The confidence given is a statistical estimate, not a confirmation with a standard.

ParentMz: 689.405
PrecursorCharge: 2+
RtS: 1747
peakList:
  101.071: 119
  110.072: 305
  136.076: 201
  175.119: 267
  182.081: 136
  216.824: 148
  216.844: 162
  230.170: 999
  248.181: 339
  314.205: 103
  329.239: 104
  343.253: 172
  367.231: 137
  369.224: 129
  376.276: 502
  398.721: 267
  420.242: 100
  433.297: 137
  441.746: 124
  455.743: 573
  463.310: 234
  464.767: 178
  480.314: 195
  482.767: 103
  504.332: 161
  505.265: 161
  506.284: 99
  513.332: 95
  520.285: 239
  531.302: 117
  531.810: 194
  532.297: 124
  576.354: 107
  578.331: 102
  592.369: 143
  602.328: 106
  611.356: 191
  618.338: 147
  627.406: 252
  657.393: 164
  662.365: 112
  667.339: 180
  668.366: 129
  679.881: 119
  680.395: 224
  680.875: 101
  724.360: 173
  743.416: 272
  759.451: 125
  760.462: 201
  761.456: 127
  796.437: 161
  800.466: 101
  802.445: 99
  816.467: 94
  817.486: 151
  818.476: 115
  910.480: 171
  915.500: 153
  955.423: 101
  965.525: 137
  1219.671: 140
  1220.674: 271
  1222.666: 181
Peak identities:
y(1)+: 376.276
y(2)+: 463.310
y(3)+: 578.331
b(1)+: 343.253
b(5)+: 800.466
b(6)+: 915.500
precursor-H2O++: 680.395
imm Q: 101.071
tag ion: 230.170
Best hit: (+229.16)-IQTIDDSK(+229.16)
Certainty: 90%
Mods: a TMT 6/10/11-plex tag on the N-terminus and a TMT 6/10/11-plex tag on K8
Molecular formula: C54[13C]8H106N12[15N]2O20
Calculated mass: 1376.7917 Da
Share of listed intensity explained: 22%
Backbone bonds with an ion: 4 of 7
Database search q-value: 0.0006
Protein match: Zinc finger protein 655 (Zfp655, A0A8I5ZQZ7)
Position in protein: 256-263
Measured neutral mass: 1376.795 Da
Residues the ladder does not order: Q2-D5

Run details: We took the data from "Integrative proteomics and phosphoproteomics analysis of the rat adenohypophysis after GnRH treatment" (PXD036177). The sample comes from Rattus norvegicus. Sample conditions: material: adenohypophysis; multiplexed conditions: negative control and GnRH (gonadorelin) treated. The digest was prepared with trypsin. Recorded with HCD fragmentation (instrument: Q Exactive HF).